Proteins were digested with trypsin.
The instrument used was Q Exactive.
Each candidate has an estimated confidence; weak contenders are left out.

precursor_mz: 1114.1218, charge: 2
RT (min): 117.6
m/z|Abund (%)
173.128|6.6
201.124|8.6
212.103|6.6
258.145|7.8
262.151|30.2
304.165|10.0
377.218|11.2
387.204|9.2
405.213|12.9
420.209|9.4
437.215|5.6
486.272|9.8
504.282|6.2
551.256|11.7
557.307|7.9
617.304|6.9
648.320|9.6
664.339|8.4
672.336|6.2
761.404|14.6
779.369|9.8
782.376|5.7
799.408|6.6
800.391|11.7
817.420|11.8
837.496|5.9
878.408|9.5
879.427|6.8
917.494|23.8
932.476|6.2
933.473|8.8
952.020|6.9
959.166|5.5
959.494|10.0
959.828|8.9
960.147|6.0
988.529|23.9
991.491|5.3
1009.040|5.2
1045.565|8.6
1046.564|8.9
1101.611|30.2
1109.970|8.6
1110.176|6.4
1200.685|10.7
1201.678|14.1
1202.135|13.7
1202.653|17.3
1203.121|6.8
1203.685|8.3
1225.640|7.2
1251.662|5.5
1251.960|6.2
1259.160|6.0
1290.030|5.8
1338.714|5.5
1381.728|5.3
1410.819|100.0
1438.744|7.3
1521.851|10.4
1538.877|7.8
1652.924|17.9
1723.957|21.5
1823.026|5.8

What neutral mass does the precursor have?
Neutral mass = 2 × (m/z − 1.00728) = 2226.229 Da.

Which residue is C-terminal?
It is lysine (K).

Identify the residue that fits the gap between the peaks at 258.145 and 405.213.
Taking the difference yields 147.068, in agreement with phenylalanine (F), residue mass 147.068.

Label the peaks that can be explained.
m/z 420.209: y4
m/z 648.320: y6 +DI
m/z 761.404: y7 +L
m/z 917.494: y9 +GV
m/z 988.529: y10 +A
m/z 1101.611: y11 +L
m/z 1200.685: y12 +V
m/z 1410.819: y14 +PL
m/z 1538.877: y15 +Q
m/z 1652.924: y16 +N
m/z 1723.957: y17 +A
m/z 1823.026: y18 +V
m/z 201.124: b2 +TV
m/z 258.145: b3 +G
m/z 405.213: b4 +F
m/z 504.282: b5 +V
m/z 817.420: b8 +ANQ
m/z 1521.851: y15-17
m/z 387.204: b4-18
m/z 486.272: b5-18
m/z 557.307: b6-18
m/z 672.336: b7-17
m/z 799.408: b8-18
m/z 800.391: b8-17
m/z 173.128: a2
m/z 377.218: a4
m/z 304.165: internal VGF
m/z 1201.678: y12 M+1

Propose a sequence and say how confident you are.
TVGFVANQPLVLAGVLDIDASK
Match confidence: high, 99%

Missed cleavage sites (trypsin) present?
None were missed.

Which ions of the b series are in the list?
b2, b3, b4, b5 and b8.

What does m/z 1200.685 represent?
m/z 1200.685 represents y12, namely the last 12 residues (VLAGVLDIDASK), charge 1+.

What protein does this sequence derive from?
Acyl-CoA carboxylase subunit beta (F7D13_14025, A0ABX6EM98, Methylocystis rosea), residues 319 to 340; it is shared, with other genes numbering 2.